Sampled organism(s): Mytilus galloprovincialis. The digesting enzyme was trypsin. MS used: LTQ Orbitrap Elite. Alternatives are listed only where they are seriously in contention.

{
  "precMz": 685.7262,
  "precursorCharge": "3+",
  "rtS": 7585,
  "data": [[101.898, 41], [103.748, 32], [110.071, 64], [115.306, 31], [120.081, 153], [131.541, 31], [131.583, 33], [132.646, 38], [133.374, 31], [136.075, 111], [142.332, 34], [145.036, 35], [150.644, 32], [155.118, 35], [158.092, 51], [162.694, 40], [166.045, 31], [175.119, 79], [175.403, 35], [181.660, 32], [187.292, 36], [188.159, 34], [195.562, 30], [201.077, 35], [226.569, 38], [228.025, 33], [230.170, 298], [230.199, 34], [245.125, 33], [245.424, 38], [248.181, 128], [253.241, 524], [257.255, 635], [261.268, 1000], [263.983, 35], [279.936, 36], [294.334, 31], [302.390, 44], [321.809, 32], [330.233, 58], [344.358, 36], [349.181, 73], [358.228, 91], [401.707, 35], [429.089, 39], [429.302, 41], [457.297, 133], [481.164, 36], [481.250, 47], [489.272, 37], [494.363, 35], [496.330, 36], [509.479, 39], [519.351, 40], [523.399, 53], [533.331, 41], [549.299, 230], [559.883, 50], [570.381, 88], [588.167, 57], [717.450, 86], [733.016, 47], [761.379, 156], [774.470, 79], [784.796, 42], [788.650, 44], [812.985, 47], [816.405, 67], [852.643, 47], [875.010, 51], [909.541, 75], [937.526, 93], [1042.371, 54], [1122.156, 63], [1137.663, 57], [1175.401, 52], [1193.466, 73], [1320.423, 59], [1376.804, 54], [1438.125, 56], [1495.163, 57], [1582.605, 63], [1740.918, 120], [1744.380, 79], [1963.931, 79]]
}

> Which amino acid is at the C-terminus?
Arginine, written R.

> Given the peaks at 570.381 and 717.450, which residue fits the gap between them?
Peak-to-peak difference 147.069; matches phenylalanine (F), residue mass 147.068.

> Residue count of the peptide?
15 amino acid residues.

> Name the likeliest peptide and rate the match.
1. (tmt)-GAVLFGYK(tmt)PDSISSR: 99%

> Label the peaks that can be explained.
120.08 → immonium F
136.08 → immonium Y
158.09 → y1-NH3
175.12 → y1
230.17 → whole tag
245.13 → y2-NH3
330.23 → a2
349.18 → y3
358.23 → b2
429.30 → a3
457.30 → b3
549.30 → y5
570.38 → b4
717.45 → b5
761.38 → y7
774.47 → b6
909.54 → a7
937.53 → b7

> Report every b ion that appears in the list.
b2, b3, b4, b5, b6 and b7.

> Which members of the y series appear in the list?
y1, y3, y5 and y7.

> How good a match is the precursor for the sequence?
The calculated m/z is 685.7261, so the error is +0.1 ppm.

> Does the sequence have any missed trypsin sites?
No missed sites.